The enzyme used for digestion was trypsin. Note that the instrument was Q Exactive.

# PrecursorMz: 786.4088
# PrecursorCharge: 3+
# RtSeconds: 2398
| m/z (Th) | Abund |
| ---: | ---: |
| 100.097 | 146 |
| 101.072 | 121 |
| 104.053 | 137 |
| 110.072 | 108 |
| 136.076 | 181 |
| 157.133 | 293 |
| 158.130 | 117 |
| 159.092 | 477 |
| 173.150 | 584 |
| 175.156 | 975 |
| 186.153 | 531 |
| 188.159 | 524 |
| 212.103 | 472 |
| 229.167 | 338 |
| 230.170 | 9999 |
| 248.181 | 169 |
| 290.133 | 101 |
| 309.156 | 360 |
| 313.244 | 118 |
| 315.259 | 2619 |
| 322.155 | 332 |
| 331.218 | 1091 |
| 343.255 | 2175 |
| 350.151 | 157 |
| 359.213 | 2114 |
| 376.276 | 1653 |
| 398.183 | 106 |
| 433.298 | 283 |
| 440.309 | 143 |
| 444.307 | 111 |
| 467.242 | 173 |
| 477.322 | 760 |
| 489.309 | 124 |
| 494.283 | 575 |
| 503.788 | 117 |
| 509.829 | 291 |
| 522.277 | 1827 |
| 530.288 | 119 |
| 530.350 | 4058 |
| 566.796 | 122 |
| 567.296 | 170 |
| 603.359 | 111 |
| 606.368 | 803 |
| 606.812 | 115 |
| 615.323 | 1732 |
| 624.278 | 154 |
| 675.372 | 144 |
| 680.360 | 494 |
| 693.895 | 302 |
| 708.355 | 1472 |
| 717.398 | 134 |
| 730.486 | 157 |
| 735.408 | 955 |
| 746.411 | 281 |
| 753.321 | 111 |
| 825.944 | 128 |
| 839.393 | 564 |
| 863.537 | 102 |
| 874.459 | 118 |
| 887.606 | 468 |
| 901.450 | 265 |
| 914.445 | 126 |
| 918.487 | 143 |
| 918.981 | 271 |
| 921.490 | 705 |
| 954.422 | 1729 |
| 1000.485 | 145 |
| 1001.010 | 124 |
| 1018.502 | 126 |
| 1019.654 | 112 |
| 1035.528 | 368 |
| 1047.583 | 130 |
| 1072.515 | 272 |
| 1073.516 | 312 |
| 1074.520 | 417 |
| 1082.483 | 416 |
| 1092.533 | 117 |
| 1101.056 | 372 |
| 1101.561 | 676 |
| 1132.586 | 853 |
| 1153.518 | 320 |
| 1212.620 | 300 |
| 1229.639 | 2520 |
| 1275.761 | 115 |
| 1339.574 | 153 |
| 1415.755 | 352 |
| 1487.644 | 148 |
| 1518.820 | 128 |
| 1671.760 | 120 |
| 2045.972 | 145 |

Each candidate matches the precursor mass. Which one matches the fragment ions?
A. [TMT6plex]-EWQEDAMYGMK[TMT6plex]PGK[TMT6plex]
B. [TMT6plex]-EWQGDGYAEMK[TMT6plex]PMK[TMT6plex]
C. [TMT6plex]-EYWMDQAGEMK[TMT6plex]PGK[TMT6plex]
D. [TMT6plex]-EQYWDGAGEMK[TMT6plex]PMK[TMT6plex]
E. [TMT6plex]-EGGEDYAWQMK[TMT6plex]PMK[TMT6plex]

Option C.

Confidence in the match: 99%
Ion assignments:
mz,ion
376.276,y1
433.298,y2
530.350,y3
887.606,y4
444.307,y4++
509.829,y5++
1275.761,y8
918.487,y12++
359.213,b1
522.277,b2
708.355,b3
839.393,b4
954.422,b5
1082.483,b6
1153.518,b7
1339.574,b9
914.445,b11++
693.895,y9-NH3++
331.218,a1
494.283,a2
680.360,a3
675.372,GEMK[TMT6plex] internal
101.072,immonium Q
104.053,immonium M
136.076,immonium Y
159.092,immonium W
230.170,intact tag
Likely interfering peptide: [TMT6plex]-IPPNWEETK[TMT6plex] (2+, m/z 786.44): b2 440.309, y2 477.322, y3 606.368, y4 735.408, y5 921.490, y6 1035.528, y7 1132.586, y8 1229.639